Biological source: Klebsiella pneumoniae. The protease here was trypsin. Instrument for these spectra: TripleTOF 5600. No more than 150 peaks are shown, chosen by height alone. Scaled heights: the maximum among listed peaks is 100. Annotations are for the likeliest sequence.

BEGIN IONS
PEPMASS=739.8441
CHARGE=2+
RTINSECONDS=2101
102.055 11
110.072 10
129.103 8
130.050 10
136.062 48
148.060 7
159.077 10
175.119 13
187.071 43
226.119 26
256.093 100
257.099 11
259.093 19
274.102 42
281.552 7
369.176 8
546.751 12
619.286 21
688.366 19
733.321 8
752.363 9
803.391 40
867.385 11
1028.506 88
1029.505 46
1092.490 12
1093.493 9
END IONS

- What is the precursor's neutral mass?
  By the relation M = (m/z − 1.00728) × 2, M is 1477.674 Da.

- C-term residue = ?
  It is arginine (R).

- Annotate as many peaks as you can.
  y1 175.119, y6 752.363, y7 867.385, y9 1092.490, y9²⁺ 546.751, b2 187.071, b3 274.102, y7-CH4SO 803.391, b3-H2O 256.093, b4-H2O 369.176, a2 159.077, int(PQ) 226.119, imm E 102.055, b3-H2O 13C 257.099, y9 13C 1093.493

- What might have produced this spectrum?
  DASIPQDTVETM[Oxidation]R (0.99)

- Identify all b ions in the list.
  b2 and b3.

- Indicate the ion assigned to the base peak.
  The peak at m/z 256.093 is the ion b3-H2O, which here means the first 3 residues (DAS), charge 1+ after loss of water.

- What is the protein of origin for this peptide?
  Putative dienelactone hydrolase (ysgA, A0A377TMF6), residues 204 to 216; number of other genes with the same peptide: 2.

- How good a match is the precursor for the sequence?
  The m/z calculates to 739.8432, so the error is +1.2 ppm.